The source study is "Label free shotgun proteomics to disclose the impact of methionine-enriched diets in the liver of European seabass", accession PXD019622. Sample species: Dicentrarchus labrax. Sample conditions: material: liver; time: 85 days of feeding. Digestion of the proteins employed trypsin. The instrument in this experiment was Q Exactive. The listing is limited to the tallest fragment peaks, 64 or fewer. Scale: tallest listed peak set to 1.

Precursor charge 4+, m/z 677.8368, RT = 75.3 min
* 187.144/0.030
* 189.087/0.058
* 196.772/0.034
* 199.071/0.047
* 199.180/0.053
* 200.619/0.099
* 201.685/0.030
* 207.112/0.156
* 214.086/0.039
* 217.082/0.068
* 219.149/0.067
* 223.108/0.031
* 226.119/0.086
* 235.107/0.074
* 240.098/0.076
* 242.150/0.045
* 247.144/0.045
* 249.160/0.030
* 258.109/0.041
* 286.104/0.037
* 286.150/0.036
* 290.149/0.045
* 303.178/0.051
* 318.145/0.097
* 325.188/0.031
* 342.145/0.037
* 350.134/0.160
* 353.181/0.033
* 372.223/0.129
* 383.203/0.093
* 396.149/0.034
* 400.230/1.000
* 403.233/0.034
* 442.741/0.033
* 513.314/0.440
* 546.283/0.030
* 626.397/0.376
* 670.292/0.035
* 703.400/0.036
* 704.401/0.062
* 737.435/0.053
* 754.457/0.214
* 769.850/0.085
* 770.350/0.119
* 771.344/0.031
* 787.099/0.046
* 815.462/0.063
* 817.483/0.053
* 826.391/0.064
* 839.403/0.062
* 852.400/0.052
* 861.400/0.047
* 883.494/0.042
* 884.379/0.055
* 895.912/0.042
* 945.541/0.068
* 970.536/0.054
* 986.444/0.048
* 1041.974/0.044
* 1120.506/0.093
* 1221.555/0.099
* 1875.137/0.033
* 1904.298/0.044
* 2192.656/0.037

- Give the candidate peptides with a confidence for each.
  {"YADYNKEVHTPGYLSSEQLLPQR": "99%"}

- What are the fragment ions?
  y2 (303.178) | y3 (400.230) | y3^2 (200.619) | y4 (513.314) | y5 (626.397) | y6 (754.457) | y7 (883.494) | y8 (970.536) | b2 (235.107) | b3 (350.134) | b7 (884.379) | b9 (1120.506) | b10 (1221.555) | b13^2 (769.850) | b14^2 (826.391) | b18^2 (1041.974) | y2-17 (286.150) | y3-17 (383.203) | y6-17 (737.435) | b15-17^2 (861.400) | a2 (207.112) | int(SE-28) (189.087) | int(SE-18) (199.071) | int(SE) (217.082) | int(PQ) (226.119) | int(EQ-18) (240.098) | int(QL) (242.150) | int(EQ) (258.109) | int(PGY) (318.145) | b13^2 M+1 (770.350)

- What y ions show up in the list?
  y2, y3, y4, y5, y6, y7 and y8.

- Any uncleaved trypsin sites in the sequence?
  The count is 1, after K6.

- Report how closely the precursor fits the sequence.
  The mass error is -2.2 ppm, as the calculated m/z is 677.8383.